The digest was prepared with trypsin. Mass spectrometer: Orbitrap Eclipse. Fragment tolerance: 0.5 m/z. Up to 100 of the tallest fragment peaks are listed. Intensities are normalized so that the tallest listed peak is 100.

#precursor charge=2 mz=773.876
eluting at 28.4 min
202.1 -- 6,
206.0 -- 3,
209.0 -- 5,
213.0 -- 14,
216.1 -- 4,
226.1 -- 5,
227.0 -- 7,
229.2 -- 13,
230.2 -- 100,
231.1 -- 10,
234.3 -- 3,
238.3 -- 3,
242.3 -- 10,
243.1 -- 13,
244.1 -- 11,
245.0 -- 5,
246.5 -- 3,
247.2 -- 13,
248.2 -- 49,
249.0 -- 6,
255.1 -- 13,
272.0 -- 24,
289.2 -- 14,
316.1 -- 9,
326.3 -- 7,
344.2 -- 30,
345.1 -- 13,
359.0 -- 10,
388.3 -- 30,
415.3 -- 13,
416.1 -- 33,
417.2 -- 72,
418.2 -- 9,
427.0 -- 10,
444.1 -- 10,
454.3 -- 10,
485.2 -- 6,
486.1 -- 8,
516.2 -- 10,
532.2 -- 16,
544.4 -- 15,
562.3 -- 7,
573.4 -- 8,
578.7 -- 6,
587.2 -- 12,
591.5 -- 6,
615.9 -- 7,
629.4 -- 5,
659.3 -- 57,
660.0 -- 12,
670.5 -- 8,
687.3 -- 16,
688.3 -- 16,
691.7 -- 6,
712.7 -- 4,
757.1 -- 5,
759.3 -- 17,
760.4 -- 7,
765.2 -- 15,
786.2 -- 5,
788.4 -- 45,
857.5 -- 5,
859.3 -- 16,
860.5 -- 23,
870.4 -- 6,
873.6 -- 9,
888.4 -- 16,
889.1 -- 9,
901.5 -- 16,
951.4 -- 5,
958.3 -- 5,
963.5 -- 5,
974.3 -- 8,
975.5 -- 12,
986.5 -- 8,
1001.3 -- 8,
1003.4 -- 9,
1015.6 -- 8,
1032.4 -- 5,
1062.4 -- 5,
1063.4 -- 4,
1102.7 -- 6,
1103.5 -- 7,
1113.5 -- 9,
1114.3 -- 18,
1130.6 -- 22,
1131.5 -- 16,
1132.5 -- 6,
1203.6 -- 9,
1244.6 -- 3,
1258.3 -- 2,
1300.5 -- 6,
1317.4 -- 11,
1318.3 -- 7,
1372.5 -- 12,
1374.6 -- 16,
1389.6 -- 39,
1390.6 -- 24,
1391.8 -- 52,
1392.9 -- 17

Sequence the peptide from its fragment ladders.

Precursor at m/z 773.876 and 2+, hence neutral mass 1545.737 Da.

y ions: C-terminus first, starting mass water plus a proton (19.018):
y2 289.2: +270.2 = tentatively N + R, order unknown
y3 417.2: +128.0 = Q
y4 532.2: +115.0 = D
y6 759.3: +227.1 = tentatively A + R, or L/I + N, or Q + V, order unknown
y7 888.4: +129.1 = E
y8 1003.4: +115.0 = D
y9 1131.5: +128.1 = Q
Last y ion to MH+: 415.2 = W with the terminal +229.16

b series from the N-terminal end, starting value H+ (1.007):
b1 416.1: +415.1 = W with the terminal +229.16
b2 544.4: +128.3 = Q
b3 659.3: +114.9 = D
b4 788.4: +129.1 = E
b5 901.5: +113.1 = L/I
b6 1015.6: +114.1 = N
b7 1130.6: +115.0 = D
b9 1372.5: +241.9 = tentatively E + L/I, or N + Q, order unknown
End of the b ladder to MH+ - H2O: 156.2 = R

From b 1372.5, y 289.2 and the neutral mass: 113.9 = N

(tmt)-WQDELNDQNR is the matched peptide, and its calculated mass is 1545.737 Da. The masses do not tell L from I, so that choice is not read from the ladders.

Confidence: firm, 99%
Fragment matches: y2 (289.2); y3 (417.2); y4 (532.2); y6 (759.3); y7 (888.4); y8 (1003.4); y9 (1131.5); b1 (416.1); b2 (544.4); b3 (659.3); b4 (788.4); b5 (901.5); b6 (1015.6); b7 (1130.6); b9 (1372.5); y7-H2O (870.4); a1 (388.3); b7-NH3 or y9-H2O (1113.5); y3 isotope (418.2); y9 isotope (1132.5)